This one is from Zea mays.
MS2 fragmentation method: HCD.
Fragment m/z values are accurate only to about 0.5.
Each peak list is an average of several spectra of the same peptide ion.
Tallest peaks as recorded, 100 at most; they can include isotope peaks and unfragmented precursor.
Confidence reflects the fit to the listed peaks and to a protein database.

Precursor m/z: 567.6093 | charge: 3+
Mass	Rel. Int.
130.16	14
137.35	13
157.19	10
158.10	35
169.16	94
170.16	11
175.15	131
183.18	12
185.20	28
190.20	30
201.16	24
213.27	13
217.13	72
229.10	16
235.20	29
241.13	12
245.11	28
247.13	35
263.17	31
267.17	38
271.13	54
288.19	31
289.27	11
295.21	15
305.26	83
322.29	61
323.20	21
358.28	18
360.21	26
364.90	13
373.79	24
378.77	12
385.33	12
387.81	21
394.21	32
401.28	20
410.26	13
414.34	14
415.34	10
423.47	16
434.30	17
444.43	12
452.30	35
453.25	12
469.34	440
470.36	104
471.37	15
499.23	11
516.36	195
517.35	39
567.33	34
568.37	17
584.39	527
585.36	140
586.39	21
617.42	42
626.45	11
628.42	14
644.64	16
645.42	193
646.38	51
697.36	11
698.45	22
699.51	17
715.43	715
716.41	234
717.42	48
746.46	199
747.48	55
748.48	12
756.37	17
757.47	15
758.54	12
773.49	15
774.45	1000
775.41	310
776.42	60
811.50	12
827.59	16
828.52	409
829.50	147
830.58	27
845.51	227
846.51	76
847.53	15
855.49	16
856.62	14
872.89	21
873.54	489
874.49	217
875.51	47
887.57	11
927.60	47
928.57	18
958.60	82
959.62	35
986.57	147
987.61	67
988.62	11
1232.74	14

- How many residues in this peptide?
  Length: 13 residues.

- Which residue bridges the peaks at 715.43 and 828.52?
  The step is 113.09; leucine or isoleucine (L/I) has residue mass 113.08 and matches it.

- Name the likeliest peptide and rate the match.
  MRLDEEVLMDFFR
Confidence in the match: 99%

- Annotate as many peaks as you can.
  158.10: y_1-NH3; 175.15: y_1; 235.20: y_3++; 271.13: b_2-NH3; 288.19: b_2; 305.26: y_2-NH3; 322.29: y_2; 387.81: b_6++; 401.28: b_3; 452.30: y_3-NH3; 453.25: y_3-NH3 M+1; 469.34: y_3; 470.36: y_3 M+1; 516.36: b_4; 517.35: b_4 M+1; 584.39: y_4; 585.36: y_4 M+1; 645.42: b_5; 646.38: b_5 M+1; 715.43: y_5; 716.41: y_5 M+1; 746.46: a_6; 774.45: b_6; 775.41: b_6 M+1; 828.52: y_6; 829.50: y_6 M+1; 845.51: a_7; 873.54: b_7; 874.49: b_7 M+1; 927.60: y_7; 928.57: y_7 M+1; 958.60: a_8; 986.57: b_8; 987.61: b_8 M+1

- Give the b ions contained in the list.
  b2, b3, b4, b5, b6, b7 and b8.